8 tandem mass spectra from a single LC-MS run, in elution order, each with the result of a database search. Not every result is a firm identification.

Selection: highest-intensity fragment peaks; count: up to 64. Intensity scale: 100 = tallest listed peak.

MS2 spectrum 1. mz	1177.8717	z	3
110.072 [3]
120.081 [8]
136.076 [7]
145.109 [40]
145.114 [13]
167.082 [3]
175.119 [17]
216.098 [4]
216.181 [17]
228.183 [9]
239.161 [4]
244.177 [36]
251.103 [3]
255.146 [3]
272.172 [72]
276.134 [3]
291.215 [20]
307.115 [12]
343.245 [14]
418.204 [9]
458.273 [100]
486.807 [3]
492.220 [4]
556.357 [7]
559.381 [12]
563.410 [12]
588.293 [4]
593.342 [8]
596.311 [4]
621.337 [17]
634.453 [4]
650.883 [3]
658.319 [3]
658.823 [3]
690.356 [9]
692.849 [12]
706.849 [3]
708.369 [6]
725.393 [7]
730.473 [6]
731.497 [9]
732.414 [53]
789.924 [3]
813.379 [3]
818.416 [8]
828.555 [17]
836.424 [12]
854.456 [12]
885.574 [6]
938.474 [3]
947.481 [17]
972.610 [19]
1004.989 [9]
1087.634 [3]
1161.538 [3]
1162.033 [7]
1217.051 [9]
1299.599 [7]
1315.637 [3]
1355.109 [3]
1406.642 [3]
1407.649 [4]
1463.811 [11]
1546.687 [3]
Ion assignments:
120.081: immonium F
136.076: immonium Y
145.109: tag ion
216.098: int SQ
216.181: a1
244.177: b1
251.103: int YS
276.134: int QF
291.215: y1
343.245: b2
458.273: b3
486.807: y7²⁺
492.220: int DYGR
563.410: y2
593.342: a4
621.337: b4
634.453: y3
650.883: y10²⁺
690.356: b5-H2O
708.369: b5
731.497: y4
732.414: y11²⁺
789.924: y12²⁺
818.416: b6-H2O
828.555: y5
836.424: b6
854.456: y13²⁺
885.574: y6
938.474: y15-H2O²⁺
947.481: y15²⁺
972.610: y7
1004.989: y16²⁺
1087.634: y8
1161.538: y19-H3PO4²⁺
1162.033: y19-H3PO4²⁺ 13C
1406.642: y23-H3PO4²⁺
1463.811: y11
Candidate sequences:
1) [iTRAQ4plex]-VVDYSQFQES[Phospho]DDADEDYGRDSGPPAK[iTRAQ4plex]K[iTRAQ4plex] via the M+1 peak | strong

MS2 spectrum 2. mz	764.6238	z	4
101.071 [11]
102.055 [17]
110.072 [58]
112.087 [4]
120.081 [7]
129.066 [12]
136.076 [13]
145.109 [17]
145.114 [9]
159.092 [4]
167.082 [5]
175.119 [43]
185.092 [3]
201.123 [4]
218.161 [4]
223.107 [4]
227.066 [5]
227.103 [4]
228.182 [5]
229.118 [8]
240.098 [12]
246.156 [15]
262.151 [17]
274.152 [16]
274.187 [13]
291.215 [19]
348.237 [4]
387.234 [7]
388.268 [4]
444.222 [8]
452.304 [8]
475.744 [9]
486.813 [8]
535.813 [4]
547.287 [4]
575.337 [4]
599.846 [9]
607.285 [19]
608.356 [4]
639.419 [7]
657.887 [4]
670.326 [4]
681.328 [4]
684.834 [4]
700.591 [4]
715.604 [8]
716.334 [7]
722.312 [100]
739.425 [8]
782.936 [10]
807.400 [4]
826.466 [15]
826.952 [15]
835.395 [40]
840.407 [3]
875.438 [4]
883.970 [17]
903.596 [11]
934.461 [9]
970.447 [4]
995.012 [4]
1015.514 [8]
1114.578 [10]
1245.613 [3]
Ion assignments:
101.071: immonium Q
102.055: immonium E
112.087: immonium R-NH3
120.081: immonium F
136.076: immonium Y
145.109: tag ion
167.082: int PS-H2O
175.119: y1
185.092: int PS
201.123: int DL-CO
229.118: int DL
246.156: a1
274.152: b1
452.304: y5²⁺
486.813: y6-H3PO4²⁺
607.285: b4
608.356: y8-H3PO4²⁺
657.887: y9-H3PO4²⁺
722.312: b5
739.425: y10-H3PO4²⁺
782.936: y11-H3PO4²⁺
807.400: a6
835.395: b6
875.438: y12²⁺
903.596: y5
934.461: b7
Candidate sequences:
1) [iTRAQ4plex]-EFGEDLVEQNSSYVQDS[Phospho]PSK[iTRAQ4plex]K[iTRAQ4plex]R via the M+1 peak | strong

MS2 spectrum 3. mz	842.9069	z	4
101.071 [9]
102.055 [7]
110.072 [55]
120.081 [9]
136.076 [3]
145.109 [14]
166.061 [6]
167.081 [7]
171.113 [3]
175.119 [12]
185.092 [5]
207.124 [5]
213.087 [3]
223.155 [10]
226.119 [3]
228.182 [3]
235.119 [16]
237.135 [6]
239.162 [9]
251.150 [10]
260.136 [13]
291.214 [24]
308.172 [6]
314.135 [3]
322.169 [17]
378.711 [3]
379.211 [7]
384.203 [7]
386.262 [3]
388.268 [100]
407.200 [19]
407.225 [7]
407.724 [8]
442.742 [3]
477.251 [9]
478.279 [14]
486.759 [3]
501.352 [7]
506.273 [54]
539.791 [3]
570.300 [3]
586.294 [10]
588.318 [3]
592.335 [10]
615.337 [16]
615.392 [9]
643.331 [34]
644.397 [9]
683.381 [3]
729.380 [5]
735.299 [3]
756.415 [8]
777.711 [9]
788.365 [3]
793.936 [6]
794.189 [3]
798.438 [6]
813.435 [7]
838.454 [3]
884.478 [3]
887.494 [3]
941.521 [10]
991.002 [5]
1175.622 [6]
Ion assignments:
101.071: immonium Q
102.055: immonium E
110.072: immonium H
120.081: immonium F
145.109: tag ion
171.113: int LG
185.092: int PD-CO
207.124: int PH-CO
213.087: int PD
223.155: int HL-CO
235.119: int PH
237.135: int VH
251.150: int HL
260.136: b1
291.214: y1
308.172: int HLG
314.135: int PDT
322.169: b4²⁺
378.711: b5²⁺
379.211: a2
384.203: int FVH
388.268: y2
407.200: b2
407.225: b6²⁺
407.724: b6²⁺ 13C
442.742: b7²⁺
477.251: b8-H3PO4²⁺
478.279: a3
501.352: y3
506.273: b3
539.791: y8-H3PO4²⁺
588.318: y9-H3PO4²⁺
615.337: a4
615.392: y4
643.331: b4
756.415: b5
813.435: b6
884.478: b7
941.521: y7-H3PO4
1175.622: y9-H3PO4
Candidate sequences:
1) [iTRAQ4plex]-DFVHLGAS[Phospho]PDTNGK[iTRAQ4plex]SSLPHS[Phospho]QENLPK[iTRAQ4plex] via the M+1 peak | strong

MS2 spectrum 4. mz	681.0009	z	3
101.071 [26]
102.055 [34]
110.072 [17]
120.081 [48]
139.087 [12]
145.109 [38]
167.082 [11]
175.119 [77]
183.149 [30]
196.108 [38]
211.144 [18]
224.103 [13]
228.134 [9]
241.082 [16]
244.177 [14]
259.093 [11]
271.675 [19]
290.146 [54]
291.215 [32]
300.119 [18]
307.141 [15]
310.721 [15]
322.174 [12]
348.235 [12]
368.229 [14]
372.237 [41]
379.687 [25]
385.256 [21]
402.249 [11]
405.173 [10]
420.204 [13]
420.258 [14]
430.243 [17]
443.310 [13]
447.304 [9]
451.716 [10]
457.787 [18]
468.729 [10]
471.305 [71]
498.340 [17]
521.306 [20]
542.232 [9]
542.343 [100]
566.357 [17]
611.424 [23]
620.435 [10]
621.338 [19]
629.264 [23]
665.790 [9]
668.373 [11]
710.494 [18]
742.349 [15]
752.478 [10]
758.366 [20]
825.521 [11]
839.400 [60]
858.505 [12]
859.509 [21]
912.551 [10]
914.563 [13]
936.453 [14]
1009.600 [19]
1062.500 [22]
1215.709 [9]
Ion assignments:
101.071: immonium Q
110.072: immonium H
145.109: tag ion
175.119: y1
183.149: int PL-CO
211.144: int PL
228.134: int QV
244.177: b1
290.146: y2
372.237: b2
405.173: y3
420.204: y7²⁺
443.310: a3
468.729: y8²⁺
471.305: b3
542.232: y4
542.343: b4
629.264: y5
742.349: y6
752.478: b6
839.400: y7
936.453: y8
1062.500: y10-H3PO4
Candidate sequences:
1) [iTRAQ4plex]-VQVAPLQGS[Phospho]PPLSHDDR via the M+1 peak | moderate
2) [iTRAQ4plex]-VQVAPLQ[Deamidated]GS[Phospho]PPLSHDDR | very weak
Deamidation and a 13C precursor both add about 1 Da.

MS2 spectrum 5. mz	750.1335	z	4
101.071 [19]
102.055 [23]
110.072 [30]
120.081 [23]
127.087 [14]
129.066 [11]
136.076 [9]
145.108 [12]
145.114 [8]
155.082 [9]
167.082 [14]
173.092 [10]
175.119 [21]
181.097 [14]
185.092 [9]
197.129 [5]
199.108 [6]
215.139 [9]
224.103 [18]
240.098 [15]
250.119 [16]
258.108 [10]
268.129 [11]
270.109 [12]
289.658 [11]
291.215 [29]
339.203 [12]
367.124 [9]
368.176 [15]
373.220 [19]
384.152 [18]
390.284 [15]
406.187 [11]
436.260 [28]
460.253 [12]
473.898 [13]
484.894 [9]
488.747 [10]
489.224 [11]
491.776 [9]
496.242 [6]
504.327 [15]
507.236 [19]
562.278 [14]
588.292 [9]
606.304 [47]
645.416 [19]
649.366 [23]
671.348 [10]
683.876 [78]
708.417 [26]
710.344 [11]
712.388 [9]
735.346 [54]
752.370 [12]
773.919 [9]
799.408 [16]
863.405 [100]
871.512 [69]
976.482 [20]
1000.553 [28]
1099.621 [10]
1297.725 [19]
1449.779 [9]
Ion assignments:
101.071: immonium Q
102.055: immonium E
145.108: tag ion
167.082: int SP-H2O
175.119: y1
181.097: int PT-H2O
185.092: int SP
197.129: int LT-H2O
199.108: int PT
215.139: int LT
240.098: int EQ-H2O
258.108: int EQ
373.220: y3
406.187: b2
436.260: y6²⁺
489.224: b3-H2O
491.776: y7-H2O²⁺
507.236: b3
588.292: b4-H2O
606.304: b4
645.416: y4
649.366: y10²⁺
671.348: b5-CH4SO
683.876: y11-H3PO4²⁺
735.346: b5
799.408: b6-CH4SO
863.405: b6
871.512: y6
976.482: b7
1000.553: y7
1099.621: y8
1297.725: y10
Candidate sequences:
1) [iTRAQ4plex]-NM[Oxidation]TVEQLLTGSPTS[Phospho]PTVEPEK[iTRAQ4plex]PTR via the M+1 peak | strong
2) [iTRAQ4plex]-NM[Oxidation]TVEQLLTGS[Phospho]PTSPTVEPEK[iTRAQ4plex]PTR via the M+1 peak | very weak
Too few site-determining ions to place the modification firmly.

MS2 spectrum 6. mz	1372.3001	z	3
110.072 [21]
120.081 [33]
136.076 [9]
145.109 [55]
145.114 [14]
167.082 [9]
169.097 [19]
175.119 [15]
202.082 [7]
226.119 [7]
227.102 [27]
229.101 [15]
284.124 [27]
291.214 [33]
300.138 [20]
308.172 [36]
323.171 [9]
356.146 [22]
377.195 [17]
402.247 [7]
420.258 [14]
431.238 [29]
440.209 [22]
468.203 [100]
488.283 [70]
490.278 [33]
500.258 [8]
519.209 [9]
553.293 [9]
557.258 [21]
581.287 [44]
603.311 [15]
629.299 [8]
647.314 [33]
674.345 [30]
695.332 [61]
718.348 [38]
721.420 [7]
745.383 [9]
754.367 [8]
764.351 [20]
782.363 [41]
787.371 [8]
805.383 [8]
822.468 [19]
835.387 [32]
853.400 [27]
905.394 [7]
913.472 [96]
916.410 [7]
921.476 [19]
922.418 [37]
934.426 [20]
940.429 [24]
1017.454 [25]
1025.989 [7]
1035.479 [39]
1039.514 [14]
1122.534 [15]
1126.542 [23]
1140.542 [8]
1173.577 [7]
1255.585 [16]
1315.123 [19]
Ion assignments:
120.081: immonium F
136.076: immonium Y
145.109: tag ion
169.097: int PA
202.082: int NS
284.124: int PAD
308.172: b1
402.247: int K[iTRAQ4plex]E
440.209: a2
468.203: b2
488.283: y4
553.293: a3
581.287: b3
603.311: y5
674.345: y6
695.332: b4
745.383: y7
754.367: a5
764.351: b5-H2O
782.363: b5
835.387: b6-H2O
853.400: b6
913.472: y9
921.476: y18-H3PO4²⁺
922.418: b7-H2O
940.429: b7
1025.989: y19-H2O²⁺
1039.514: y11-H3PO4
1122.534: b9-H2O
1126.542: y12-H3PO4
1140.542: b9
1255.585: y13-H3PO4
Candidate sequences:
1) [iTRAQ4plex]-YC[Carbamidomethyl]INSASLSFTPADSSEAEGSGIK[iTRAQ4plex]ESGS[Phospho]PAAADRAEL via the M+1 peak | strong

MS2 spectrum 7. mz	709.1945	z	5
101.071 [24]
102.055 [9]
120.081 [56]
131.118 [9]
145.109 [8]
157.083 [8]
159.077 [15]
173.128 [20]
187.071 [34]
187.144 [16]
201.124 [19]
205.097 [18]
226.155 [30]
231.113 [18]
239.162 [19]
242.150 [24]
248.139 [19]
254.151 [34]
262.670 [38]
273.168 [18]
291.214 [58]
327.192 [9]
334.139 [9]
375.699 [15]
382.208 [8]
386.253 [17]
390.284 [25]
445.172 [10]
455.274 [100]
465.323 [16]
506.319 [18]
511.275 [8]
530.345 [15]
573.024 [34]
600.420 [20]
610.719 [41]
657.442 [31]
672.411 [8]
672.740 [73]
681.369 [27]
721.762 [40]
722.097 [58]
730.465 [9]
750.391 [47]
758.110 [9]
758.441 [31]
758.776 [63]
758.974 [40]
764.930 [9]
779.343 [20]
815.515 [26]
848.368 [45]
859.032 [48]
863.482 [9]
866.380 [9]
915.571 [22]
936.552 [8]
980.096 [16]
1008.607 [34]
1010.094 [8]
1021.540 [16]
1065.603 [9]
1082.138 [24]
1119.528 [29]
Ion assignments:
101.071: immonium Q
102.055: immonium E
120.081: immonium F
145.109: tag ion
159.077: int GT
173.128: int SL-CO
187.071: int GE
201.124: int SL
205.097: int FG
242.150: int LQ
273.168: b1
291.214: y1
334.139: int FGE
386.253: b2
390.284: y2
455.274: b3-H3PO4
465.323: y6²⁺
506.319: y10³⁺
530.345: int SLGK[iTRAQ4plex]
573.024: y12³⁺
600.420: y4
610.719: y13³⁺
657.442: y5
672.740: y15³⁺
681.369: b5-H3PO4
721.762: y16³⁺
722.097: y16³⁺ 13C
730.465: y9²⁺
758.974: y10²⁺
779.343: b5
815.515: y11²⁺
848.368: b6-H2O
859.032: y12²⁺
866.380: b6
915.571: y13²⁺
980.096: y14²⁺
1008.607: y15²⁺
1082.138: y16²⁺
1119.528: b9-H2O
Candidate sequences:
1) [iTRAQ4plex]-QLS[Phospho]PESLGTLQFGELSLGK[iTRAQ4plex]EEK[iTRAQ4plex]GPLVK[iTRAQ4plex] via the M+1 peak | strong

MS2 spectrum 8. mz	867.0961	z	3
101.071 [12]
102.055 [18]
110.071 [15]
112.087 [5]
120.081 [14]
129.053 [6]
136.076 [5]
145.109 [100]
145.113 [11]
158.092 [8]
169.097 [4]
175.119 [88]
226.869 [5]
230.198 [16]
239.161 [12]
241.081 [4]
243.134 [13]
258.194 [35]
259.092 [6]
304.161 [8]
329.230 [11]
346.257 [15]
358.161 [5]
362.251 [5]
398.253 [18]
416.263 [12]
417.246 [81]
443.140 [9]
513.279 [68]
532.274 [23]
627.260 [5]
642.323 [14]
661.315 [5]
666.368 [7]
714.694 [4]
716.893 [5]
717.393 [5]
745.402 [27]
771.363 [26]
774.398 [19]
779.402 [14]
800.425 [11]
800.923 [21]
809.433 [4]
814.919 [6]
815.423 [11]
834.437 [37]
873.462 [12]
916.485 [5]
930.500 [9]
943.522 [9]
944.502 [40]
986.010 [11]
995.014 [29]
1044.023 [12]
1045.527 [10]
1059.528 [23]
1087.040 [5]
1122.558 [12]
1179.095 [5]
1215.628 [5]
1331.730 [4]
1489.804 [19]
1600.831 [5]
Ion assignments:
101.071: immonium Q
102.055: immonium E
112.087: immonium R-NH3
145.109: tag ion
158.092: y1-NH3
175.119: y1
230.198: a1
241.081: int EE-H2O
243.134: int EI
258.194: b1
259.092: int EE
304.161: y2
329.230: b2
358.161: int IQ[Deamidated]D
398.253: b3-H2O
416.263: b3
417.246: y3
513.279: b4-H2O
532.274: y4
642.323: b5-H2O
661.315: y5
666.368: y10²⁺
771.363: b6-H2O
774.398: y6
779.402: b12-H3PO4²⁺
800.425: y13-H3PO4²⁺
814.919: b13-H3PO4²⁺
815.423: b13-H3PO4²⁺ 13C
834.437: precursor-H3PO4³⁺
873.462: y7
944.502: y8
986.010: y16-H3PO4²⁺
1059.528: y9
1087.040: y18-H3PO4²⁺
1122.558: y19-H3PO4²⁺
1331.730: y10
Candidate sequences:
1) [iTRAQ4plex]-IASDEEIQGT[Phospho]K[iTRAQ4plex]DAVIQ[Deamidated]DLER | strong

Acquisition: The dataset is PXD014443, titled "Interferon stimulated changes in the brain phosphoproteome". Sampled organism(s): Mus musculus. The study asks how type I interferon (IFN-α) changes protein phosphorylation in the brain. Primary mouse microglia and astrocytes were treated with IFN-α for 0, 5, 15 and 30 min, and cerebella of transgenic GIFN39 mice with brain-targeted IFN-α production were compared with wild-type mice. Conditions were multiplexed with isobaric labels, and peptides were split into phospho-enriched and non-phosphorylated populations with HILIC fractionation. Experimental condition: material: primary astrocytes; extract: singly phosphorylated peptides; fraction: 2. For digestion, trypsin was used. The instrument used was Q Exactive.